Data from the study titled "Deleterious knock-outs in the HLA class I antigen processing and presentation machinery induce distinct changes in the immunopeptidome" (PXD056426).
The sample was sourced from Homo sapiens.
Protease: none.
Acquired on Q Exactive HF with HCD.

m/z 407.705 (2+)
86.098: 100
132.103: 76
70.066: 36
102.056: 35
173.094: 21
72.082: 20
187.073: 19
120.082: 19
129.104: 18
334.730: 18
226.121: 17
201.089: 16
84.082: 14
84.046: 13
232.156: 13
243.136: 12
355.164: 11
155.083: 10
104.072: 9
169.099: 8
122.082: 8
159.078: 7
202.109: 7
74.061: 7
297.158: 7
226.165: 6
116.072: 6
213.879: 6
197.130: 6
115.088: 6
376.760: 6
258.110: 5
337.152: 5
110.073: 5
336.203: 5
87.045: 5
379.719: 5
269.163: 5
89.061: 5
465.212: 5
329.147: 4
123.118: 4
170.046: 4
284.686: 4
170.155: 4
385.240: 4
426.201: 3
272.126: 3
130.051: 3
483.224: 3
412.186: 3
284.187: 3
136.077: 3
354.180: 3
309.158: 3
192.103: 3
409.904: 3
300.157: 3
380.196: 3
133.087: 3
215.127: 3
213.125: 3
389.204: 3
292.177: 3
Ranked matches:
1. AEAGPAGEL (likely)
2. EAGPAGELA (unlikely)
3. AEAPGGEAL (unlikely)
Assignments for the leading candidate:
y1	132.103
y4	389.204
b2	201.089
b3	272.126
b4	329.147
b5	426.201
y2-H2O	243.136
y3-H2O	300.157
a2	173.094
internal GP	155.083
internal GE-CO	159.078
internal PA	169.099
internal GE	187.073
internal AGP	226.121
internal EAG	258.110
internal AGPA	297.158
internal EAGP	355.164
P immonium	70.066
E-H2O immonium	84.046
L/I immonium	86.098
E immonium	102.056